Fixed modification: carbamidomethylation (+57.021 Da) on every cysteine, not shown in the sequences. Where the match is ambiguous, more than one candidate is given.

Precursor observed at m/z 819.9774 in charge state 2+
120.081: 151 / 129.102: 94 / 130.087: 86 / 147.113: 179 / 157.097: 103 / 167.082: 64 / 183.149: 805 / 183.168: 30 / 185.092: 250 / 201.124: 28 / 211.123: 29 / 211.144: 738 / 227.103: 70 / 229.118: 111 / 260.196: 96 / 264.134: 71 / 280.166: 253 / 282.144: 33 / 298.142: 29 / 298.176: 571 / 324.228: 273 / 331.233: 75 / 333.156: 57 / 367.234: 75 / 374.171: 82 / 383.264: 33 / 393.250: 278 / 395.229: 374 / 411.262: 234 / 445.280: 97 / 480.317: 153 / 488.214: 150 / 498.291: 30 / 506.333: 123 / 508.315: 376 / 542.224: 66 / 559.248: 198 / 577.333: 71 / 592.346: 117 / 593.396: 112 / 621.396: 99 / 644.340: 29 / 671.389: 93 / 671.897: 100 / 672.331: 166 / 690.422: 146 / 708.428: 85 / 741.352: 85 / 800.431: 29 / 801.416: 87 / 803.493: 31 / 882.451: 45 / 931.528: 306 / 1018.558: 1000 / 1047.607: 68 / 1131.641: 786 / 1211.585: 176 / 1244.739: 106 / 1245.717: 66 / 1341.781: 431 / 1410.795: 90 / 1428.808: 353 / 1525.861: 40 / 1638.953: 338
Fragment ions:
147.11 y1 +K
260.20 y2 +I
331.23 y3 +A
445.28 y4 +N
592.35 y5 +F
931.53 y8 +IPE
1018.56 y9 +S
1131.64 y10 +L
1341.78 y12 +PI
671.39 y12²⁺
1428.81 y13 +S
1525.86 y14 +P
211.14 b2 +LP
298.18 b3 +S
395.23 b4 +P
508.32 b5 +I
621.40 b6 +L
708.43 b7 +S
1047.61 b10 +IPE
129.10 y1-H2O
130.09 y1-NH3
800.43 y7-H2O
801.42 y7-NH3
1410.80 y13-H2O
280.17 b3-H2O
690.42 b7-H2O
183.15 a2
367.23 a4
480.32 a5
1638.95 p
157.10 int(PS-CO)
167.08 int(PS-H2O)
185.09 int(PS)
201.12 int(LS)
227.10 int(PE)
264.13 int(PSP-H2O)
282.14 int(PSP)
324.23 int(PIL)
333.16 int(FNA)
374.17 int(PEF)
411.26 int(SPIL)
488.21 int(PEFN)
559.25 int(PEFNA)
672.33 int(PEFNAI)
120.08 F immonium
671.90 y12²⁺ 13C
Best match: LPSPILSIPEFNAIK
Probability: 99%
Modified residues: none | Molecular formula: C78H127N17O21 | Mass error: +0.6 ppm | Share of listed intensity explained: 87% | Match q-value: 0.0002 | Measured neutral mass: 1637.940 Da | Termini: one end was not made by the enzyme | Order not shown by the fragments: I8-E10

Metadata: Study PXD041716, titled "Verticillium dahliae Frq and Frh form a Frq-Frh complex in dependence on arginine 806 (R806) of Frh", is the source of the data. Sample: Verticillium dahliae JR2. Recorded for this sample: strain: JR2; material: mycelium; medium: simulated xylem medium; time: 2 days; extract: GFP pull-down eluate. The digestion used trypsin. The experiment used Q Exactive HF as its mass spectrometer. The software merged each recognised isotope cluster into one peak at charge 1.